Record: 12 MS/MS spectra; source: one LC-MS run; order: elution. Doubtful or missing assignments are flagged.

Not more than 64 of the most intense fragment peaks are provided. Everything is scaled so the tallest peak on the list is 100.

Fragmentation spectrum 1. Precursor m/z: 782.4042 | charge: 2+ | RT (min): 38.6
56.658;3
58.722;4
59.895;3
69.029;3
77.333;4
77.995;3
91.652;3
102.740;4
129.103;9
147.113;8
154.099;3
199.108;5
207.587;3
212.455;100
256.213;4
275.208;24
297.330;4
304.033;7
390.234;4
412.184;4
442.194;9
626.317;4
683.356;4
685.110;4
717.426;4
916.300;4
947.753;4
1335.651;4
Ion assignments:
147.113,y1 +K
275.208,y2 +K
390.234,y3 +D
683.356,y12 2+
199.108,b2 +TP
442.194,b4 +NE
626.317,b6 +AI
129.103,y1-H2O
412.184,int(PNEA)
Possible sequences:
1. TPNEAINGTYIDKK (prob. 90%)
Modifications: none
Precursor mass error: -0.1 ppm

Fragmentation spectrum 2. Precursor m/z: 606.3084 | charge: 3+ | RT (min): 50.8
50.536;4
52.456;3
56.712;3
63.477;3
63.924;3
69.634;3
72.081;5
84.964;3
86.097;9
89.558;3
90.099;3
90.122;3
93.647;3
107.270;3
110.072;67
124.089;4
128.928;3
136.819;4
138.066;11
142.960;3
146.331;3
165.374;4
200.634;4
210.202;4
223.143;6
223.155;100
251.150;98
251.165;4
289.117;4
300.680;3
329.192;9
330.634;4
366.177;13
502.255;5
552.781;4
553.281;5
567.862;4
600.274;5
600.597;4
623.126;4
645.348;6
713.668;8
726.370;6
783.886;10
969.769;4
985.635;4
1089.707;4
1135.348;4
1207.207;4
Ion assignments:
329.192,y3 +PGR
502.255,y10 2+
552.781,y11 2+ +T
726.370,y14 2+ +YAL
783.886,y15 2+ +D
251.150,b2 +HI
366.177,b3 +D
600.274,b5 +YA
223.155,a2
86.097,immonium L/I
110.072,immonium H
553.281,y11 2+ isotope
Possible sequences:
1. HIDYALTSPYGGGRPGR (prob. 90%)
Modifications: none
Precursor mass error: +1.0 ppm

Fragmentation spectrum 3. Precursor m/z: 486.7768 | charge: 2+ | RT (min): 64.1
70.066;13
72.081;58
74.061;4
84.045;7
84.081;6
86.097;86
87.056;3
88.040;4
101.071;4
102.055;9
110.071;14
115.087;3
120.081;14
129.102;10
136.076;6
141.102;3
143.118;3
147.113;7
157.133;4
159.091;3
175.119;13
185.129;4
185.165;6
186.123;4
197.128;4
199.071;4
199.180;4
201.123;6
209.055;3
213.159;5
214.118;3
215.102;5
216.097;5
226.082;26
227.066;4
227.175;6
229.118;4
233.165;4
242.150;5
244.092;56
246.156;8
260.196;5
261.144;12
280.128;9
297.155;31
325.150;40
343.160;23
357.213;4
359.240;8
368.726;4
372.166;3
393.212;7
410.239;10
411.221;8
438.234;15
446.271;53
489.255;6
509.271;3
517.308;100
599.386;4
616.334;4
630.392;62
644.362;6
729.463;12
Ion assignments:
175.119,y1 +R
246.156,y2 +A
359.240,y3 +I
446.271,y4 +S
517.308,y5 +A
630.392,y6 +L
729.463,y7 +V
244.092,b2 +EN
343.160,b3 +V
226.082,b2-H2O
227.066,b2-NH3
325.150,b3-H2O
438.234,b4-H2O
509.271,b5-H2O
102.055,a1
216.097,a2
157.133,int(LA-CO)
185.129,int(LA)
185.165,int(VL-CO)
186.123,int(NV-CO)
201.123,int(SI)
213.159,int(VL)
214.118,int(NV)
72.081,immonium V
84.045,immonium E-H2O
86.097,immonium L/I
87.056,immonium N
Possible sequences:
1. ENVLASIAR (prob. 99%)
Modifications: none
Precursor mass error: -1.0 ppm

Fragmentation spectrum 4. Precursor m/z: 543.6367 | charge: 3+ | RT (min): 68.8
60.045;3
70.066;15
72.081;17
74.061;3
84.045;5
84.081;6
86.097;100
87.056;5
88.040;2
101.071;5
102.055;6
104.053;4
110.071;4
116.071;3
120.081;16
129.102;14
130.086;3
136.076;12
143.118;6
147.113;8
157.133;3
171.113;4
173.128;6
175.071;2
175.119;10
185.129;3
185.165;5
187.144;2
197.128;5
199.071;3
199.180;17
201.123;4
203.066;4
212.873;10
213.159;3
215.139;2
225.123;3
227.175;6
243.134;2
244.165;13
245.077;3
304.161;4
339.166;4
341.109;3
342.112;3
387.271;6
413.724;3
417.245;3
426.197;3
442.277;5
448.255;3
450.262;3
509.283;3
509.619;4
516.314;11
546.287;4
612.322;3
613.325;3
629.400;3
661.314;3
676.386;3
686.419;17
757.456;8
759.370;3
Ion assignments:
175.119,y1 +R
387.271,y3 +VL
516.314,y4 +E
629.400,y5 +L
686.419,y6 +G
757.456,y7 +A
759.370,b8
101.071,a1
60.045,immonium S
72.081,immonium V
74.061,immonium T
84.045,immonium E-H2O
84.081,immonium K-NH3
86.097,immonium L/I
88.040,immonium D
102.055,immonium E
Possible sequences:
1. QATKDAGSIAGLEVLR (prob. 90%)
Modifications: none
Precursor mass error: -0.7 ppm

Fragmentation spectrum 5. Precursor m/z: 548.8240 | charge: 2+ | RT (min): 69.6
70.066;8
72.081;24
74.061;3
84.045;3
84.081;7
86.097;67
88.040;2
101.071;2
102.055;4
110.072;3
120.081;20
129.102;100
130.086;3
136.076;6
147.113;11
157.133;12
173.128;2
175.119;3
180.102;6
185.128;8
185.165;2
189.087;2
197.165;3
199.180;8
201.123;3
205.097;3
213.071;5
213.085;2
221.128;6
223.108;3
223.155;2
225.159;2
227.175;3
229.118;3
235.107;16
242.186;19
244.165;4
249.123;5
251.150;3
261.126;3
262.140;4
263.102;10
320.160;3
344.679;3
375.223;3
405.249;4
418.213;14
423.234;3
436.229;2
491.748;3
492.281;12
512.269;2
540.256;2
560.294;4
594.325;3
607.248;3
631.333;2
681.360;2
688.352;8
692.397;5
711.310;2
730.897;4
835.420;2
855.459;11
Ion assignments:
147.113,y1 +K
262.140,y2 +D
375.223,y3 +L
692.397,y6 +GFL
855.459,y7 +Y
492.281,y8 2+ +K
242.186,b2 +IK
405.249,b3 +Y
129.102,y1-H2O
130.086,y1-NH3
225.159,b2-NH3
84.081,immonium K-NH3
86.097,immonium L/I
88.040,immonium D
120.081,immonium F
136.076,immonium Y
Possible sequences:
1. IKYGFLLDK (prob. 99%)
Modifications: none
Precursor mass error: +0.6 ppm
Likely also present: DFFGAHTFR (2+), giving y1 175.119, b2 263.102, y3 423.234, y4 560.294, y5 631.333, y6 688.352, y7 835.420

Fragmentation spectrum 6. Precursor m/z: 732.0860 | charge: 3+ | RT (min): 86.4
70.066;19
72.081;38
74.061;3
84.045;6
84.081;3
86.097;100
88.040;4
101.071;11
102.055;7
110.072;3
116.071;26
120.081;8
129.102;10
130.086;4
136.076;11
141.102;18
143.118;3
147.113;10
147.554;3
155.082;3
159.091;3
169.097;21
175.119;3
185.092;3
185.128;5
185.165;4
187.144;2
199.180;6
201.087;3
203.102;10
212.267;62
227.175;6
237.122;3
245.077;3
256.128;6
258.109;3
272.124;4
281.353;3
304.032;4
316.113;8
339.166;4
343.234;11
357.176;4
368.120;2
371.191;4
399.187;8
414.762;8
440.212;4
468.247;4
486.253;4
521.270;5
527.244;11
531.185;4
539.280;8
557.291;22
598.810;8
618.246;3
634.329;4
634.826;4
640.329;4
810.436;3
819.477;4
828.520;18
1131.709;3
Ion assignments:
147.113,y1 +K
74.061,y1 2+
828.520,y7
414.762,y7 2+
819.477,y15 2+
169.097,b2 +AP
256.128,b3 +S
357.176,b4 +T
557.291,b6 +TV
129.102,y1-H2O
130.086,y1-NH3
339.166,b4-H2O
440.212,b5-H2O
539.280,b6-H2O
141.102,a2
185.092,int(PS)
185.128,int(IA)
199.180,int(LL-CO)
201.087,int(AE)
203.102,int(TT)
227.175,int(LL)
258.109,int(EQ)
371.191,int(EQI)
399.187,int(PTAE)
486.253,int(PSTTV)
527.244,int(PTAEQ)
640.329,int(PTAEQI)
70.066,immonium P
72.081,immonium V
84.045,immonium E-H2O
84.081,immonium K-NH3
86.097,immonium L/I
101.071,immonium Q
102.055,immonium E
Possible sequences:
1. APSTTVPTAEQIAVPETLLKK (prob. 90%)
Modifications: none
Precursor mass error: +4.8 ppm

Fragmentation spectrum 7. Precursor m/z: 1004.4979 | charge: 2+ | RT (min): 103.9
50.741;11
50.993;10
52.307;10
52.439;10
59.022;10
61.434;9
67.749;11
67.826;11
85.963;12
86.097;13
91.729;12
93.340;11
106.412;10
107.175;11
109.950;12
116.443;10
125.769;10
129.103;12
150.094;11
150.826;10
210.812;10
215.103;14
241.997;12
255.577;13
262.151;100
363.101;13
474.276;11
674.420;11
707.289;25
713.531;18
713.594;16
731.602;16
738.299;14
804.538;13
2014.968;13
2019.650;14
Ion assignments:
262.151,y2 +SR
215.103,b2 +DV
707.289,b6
86.097,immonium L/I
Possible sequences:
1. DVTDEFIKPIISGSEDSR (prob. 60%)

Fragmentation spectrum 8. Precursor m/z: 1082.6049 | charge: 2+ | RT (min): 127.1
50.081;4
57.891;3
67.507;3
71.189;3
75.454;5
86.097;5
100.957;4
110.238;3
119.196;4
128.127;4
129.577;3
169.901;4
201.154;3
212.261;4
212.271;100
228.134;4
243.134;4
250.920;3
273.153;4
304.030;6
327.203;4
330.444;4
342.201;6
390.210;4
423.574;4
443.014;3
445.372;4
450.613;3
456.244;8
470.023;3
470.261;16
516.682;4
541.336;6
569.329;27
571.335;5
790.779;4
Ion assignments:
390.210,y4
243.134,b2 +LE
342.201,b3 +V
470.261,b4 +Q
569.329,b5 +V
541.336,a5
327.203,int(VQV)
456.244,int(EVQV)
86.097,immonium L/I
Possible sequences:
1. LEVQVPVTGPIQTLEGLSGAR (prob. 90%)
Modifications: none
Precursor mass error: +2.5 ppm

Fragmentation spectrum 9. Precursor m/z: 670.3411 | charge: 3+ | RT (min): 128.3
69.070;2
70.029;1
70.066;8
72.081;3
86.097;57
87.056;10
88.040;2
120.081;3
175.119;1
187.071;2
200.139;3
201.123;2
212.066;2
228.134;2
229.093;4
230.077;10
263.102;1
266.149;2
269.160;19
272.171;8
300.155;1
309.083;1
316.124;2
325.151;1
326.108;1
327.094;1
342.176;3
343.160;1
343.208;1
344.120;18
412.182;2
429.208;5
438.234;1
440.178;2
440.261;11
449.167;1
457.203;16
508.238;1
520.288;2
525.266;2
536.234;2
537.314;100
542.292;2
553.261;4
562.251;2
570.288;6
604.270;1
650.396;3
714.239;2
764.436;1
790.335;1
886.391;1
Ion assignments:
175.119,y1 +R
272.171,y2 +P
343.208,y3 +A
440.261,y4 +P
537.314,y5 +P
269.160,y5 2+
650.396,y6 +I
764.436,y7 +N
230.077,b2 +DN
344.120,b3 +N
457.203,b4 +L
570.288,b5 +L
520.288,y5-NH3
212.066,b2-H2O
326.108,b3-H2O
327.094,b3-NH3
440.178,b4-NH3
553.261,b5-NH3
886.391,b8-NH3
88.040,a1
316.124,a3
429.208,a4
542.292,a5
187.071,int(GE)
200.139,int(NL-CO)
228.134,int(NL)
229.093,int(NN)
263.102,int(FD)
266.149,int(PPA)
300.155,int(LGE)
342.176,int(NNL)
343.160,int(DLN)
449.167,int(GEFD)
70.066,immonium P
86.097,immonium L/I
87.056,immonium N
120.081,immonium F
Possible sequences:
1. DNNLLGEFDLNNIPPAPR (prob. 99%)
Modifications: none
Precursor mass error: +0.0 ppm

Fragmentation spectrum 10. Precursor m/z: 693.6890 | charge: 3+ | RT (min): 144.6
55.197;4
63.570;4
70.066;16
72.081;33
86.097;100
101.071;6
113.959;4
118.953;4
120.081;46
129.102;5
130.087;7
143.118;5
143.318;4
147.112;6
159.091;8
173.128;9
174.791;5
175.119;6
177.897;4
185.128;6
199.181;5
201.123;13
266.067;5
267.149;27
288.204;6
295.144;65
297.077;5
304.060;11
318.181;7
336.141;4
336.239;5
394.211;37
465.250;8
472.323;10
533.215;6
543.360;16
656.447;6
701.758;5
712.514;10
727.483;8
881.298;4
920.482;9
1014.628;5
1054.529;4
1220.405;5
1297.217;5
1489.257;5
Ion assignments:
175.119,y1 +R
288.204,y2 +L
472.323,y4 +AI
543.360,y5 +A
656.447,y6 +I
727.483,y7 +A
533.215,b5
70.066,immonium P
86.097,immonium L/I
101.071,immonium Q
120.081,immonium F
Possible sequences:
1. ESSTQC[Carbamidomethyl]PSGFSIAAIAAILR (prob. 90%)
Modifications: carbamidomethylation on C6
Precursor mass error: -0.7 ppm

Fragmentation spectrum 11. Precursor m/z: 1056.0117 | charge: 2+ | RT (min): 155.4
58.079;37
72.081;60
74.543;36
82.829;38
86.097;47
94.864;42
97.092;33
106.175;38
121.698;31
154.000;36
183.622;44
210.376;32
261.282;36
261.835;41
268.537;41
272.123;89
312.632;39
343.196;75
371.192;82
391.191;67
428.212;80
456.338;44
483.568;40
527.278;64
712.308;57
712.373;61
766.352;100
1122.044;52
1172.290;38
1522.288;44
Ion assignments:
391.191,y3 +SER
766.352,y6 +PMF
272.123,b3 +GVD
371.192,b4 +V
428.212,b5 +G
527.278,b6 +V
343.196,a4
72.081,immonium V
86.097,immonium L/I
Possible sequences:
1. GVDVGVDGSVAEFLPMFSER (prob. 90%)
Modifications: none
Precursor mass error: +2.2 ppm

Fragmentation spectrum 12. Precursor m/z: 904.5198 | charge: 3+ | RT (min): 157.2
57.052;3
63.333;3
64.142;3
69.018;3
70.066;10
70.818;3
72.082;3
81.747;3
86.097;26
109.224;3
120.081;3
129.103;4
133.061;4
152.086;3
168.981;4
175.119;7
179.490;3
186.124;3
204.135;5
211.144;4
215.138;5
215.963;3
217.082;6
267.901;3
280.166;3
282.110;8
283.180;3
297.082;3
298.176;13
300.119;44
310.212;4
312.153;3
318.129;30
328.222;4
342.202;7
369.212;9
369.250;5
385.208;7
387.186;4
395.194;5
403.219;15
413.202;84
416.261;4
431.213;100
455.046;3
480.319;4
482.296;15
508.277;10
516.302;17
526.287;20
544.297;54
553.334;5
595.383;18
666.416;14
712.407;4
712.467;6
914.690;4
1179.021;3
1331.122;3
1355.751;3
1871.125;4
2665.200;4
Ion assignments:
175.119,y1 +R
416.261,y3 +QI
217.082,b2 +DT
318.129,b3 +T
431.213,b4 +L
544.297,b5 +L
300.119,b3-H2O
413.202,b4-H2O
526.287,b5-H2O
403.219,a4
516.302,a5
211.144,int(LP)
215.138,int(TL)
280.166,int(LPS-H2O)
298.176,int(LPS)
310.212,int(PVL)
328.222,int(TLL)
369.212,int(PSLA)
369.250,int(ALIA)
482.296,int(PSLAL)
595.383,int(PSLALI)
70.066,immonium P
72.082,immonium V
86.097,immonium L/I
Possible sequences:
1. DTTLLPSLALIAPVLVPSDHLEQIR (prob. 90%)
Modifications: none
Precursor mass error: +3.9 ppm

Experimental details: Organism: Cryptococcus neoformans VNI. Sample details: strain: clinical isolate 2807 (VNI); material: cytoplasmic protein extract of yeast cells; medium: minimal medium. Proteins were proteolysed with trypsin. MS instrument: Q Exactive HF.